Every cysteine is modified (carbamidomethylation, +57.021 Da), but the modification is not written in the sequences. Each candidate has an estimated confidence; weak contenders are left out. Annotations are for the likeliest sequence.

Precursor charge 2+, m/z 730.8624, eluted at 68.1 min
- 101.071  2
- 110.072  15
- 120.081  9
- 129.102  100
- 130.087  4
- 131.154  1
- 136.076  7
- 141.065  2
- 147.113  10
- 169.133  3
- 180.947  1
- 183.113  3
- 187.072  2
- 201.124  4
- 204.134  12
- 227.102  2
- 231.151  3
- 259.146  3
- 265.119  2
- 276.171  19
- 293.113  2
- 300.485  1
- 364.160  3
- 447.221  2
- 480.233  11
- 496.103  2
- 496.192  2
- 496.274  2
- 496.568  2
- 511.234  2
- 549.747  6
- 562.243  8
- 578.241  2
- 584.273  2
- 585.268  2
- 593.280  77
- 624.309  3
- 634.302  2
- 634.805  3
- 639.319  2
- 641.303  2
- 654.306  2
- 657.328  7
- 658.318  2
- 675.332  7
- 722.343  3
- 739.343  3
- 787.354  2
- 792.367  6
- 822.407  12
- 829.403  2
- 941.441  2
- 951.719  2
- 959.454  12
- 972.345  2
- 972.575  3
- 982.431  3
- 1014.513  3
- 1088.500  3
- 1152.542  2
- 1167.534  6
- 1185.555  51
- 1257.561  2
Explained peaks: 110.07 (imm(H)) | 120.08 (imm(F)) | 129.10 (y1-18) | 130.09 (y1-17) | 147.11 (y1) | 204.13 (y2) | 227.10 (int(PE)) | 259.15 (b2-17) | 276.17 (b2) | 364.16 (int(PEH)) | 447.22 (y4) | 480.23 (y8^2) | 511.23 (int(PEHF)) | 562.24 (y5) | 584.27 (y10-18^2) | 593.28 (y10^2) | 639.32 (b5) | 657.33 (y11^2) | 675.33 (y6) | 722.34 (precursor-17^2) | 739.34 (int(PEHFLN[+0.9840])) | 822.41 (y7) | 941.44 (y8-18) | 959.45 (y8) | 1014.51 (b8) | 1088.50 (y9) | 1167.53 (y10-18) | 1185.56 (y10)
Proposed peptide: FKPEHFLN[+0.9840]ENGK 0.95
Share of listed intensity explained: 81%
Backbone bonds with an ion: 10 of 11
Protein match: Cytochrome P450 2E1 (CYP2E1, P05181)
Position in protein: 409-420
Taxon: Homo sapiens

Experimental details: The sample originates from Homo sapiens. Sample conditions: method: Q Exactive, LC-MS/MS. The proteins were cleaved with trypsin. Fragmentation mode: HCD.